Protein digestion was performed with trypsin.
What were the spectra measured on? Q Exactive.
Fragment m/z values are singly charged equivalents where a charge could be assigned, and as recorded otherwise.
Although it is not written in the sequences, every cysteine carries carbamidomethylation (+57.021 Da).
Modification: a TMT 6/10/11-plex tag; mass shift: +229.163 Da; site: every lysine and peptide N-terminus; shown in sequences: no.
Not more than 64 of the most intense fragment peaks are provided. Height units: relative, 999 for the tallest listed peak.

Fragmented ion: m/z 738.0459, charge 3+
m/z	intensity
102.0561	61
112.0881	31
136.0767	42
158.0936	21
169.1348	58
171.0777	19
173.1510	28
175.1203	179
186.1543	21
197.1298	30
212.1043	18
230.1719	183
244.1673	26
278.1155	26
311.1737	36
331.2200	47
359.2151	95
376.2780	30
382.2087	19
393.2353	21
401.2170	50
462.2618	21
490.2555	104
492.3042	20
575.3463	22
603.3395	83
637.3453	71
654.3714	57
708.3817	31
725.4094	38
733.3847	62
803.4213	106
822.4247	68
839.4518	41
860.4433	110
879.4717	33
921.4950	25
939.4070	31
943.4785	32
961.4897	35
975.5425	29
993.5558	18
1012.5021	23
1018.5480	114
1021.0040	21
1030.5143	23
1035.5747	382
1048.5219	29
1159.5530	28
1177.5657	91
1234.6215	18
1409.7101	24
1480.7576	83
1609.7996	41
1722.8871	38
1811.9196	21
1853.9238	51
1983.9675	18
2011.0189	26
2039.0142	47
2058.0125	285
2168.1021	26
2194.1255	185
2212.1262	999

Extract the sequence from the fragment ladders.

For precursor m/z 738.0459 and charge 3+: neutral mass 2211.116 Da.

y series, read from the C-terminus, beginning at water plus a proton (19.018):
y1 175.1203: +156.1025 = R
y3 401.2170: +226.0967 = tentatively E + P, order unknown
y5 654.3714: +253.1544 = tentatively P + R, order unknown
y6 725.4094: +71.0380 = A
y7 839.4518: +114.0424 = N
y9 1035.5747: +196.1229 = tentatively P + V, order unknown
y(n) 1409.7101: +374.1354 = a stretch of undetermined residues
y(n) 1480.7576: +71.0475 = A
y(n) 1609.7996: +129.0420 = E
y(n) 1722.8871: +113.0875 = L/I
y(n) 1853.9238: +131.0367 = M
MH+ - last y ion: 358.20 = E with the terminal +229.16

b ladder (N-terminus first), start = proton (1.007):
b1 359.2151: +358.2078 = E with the terminal +229.16
b2 490.2555: +131.0404 = M
b3 603.3395: +113.0840 = L/I
b5 803.4213: +200.0818 = tentatively A + E, order unknown
b6 860.4433: +57.0220 = G
b7 961.4897: +101.0464 = T
b8 1048.5219: +87.0322 = S
b9 1177.5657: +129.0438 = E
b(n) 1811.9196: +634.3539 = a stretch of undetermined residues
Subtract the last b ion from the whole peptide (MH+, less water): 382.19 = a stretch of undetermined residues

Partial sequence: EMLEAGTSE{196.1229}NA{253.1544}{226.0967}R. Read L as L or I.

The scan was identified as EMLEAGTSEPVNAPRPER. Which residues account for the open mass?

196.1229 = PV (calculated 196.121)
253.1544 = PR (calculated 253.154)
226.0967 = PE (calculated 226.095)
The peptide's calculated mass is 2211.116 Da.

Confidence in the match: very high, 99%
Peak assignments: 102.0561 imm E | 112.0881 imm R-NH3 | 158.0936 y1-NH3 | 169.1348 internal PV-CO | 175.1203 y1 | 197.1298 internal PV | 230.1719 tag ion | 311.1737 internal PVN | 331.2200 a1 | 359.2151 b1 | 382.2087 internal PVNA | 401.2170 y3 | 462.2618 a2 | 490.2555 b2 | 575.3463 a3 | 603.3395 b3 | 637.3453 y5-NH3 | 654.3714 y5 | 708.3817 y6-NH3 | 725.4094 y6 | 803.4213 b5 | 822.4247 y7-NH3 | 839.4518 y7 | 860.4433 b6 | 921.4950 y8-NH3 | 943.4785 b7-H2O | 961.4897 b7 | 1018.5480 y9-NH3 | 1030.5143 b8-H2O | 1035.5747 y9 | 1048.5219 b8 | 1159.5530 b9-H2O | 1177.5657 b9 | 1234.6215 y11-NH3 | 1409.7101 y13 | 1480.7576 y14 | 1609.7996 y15 | 1722.8871 y16 | 1811.9196 b15 | 1853.9238 y17 | 2212.1262 p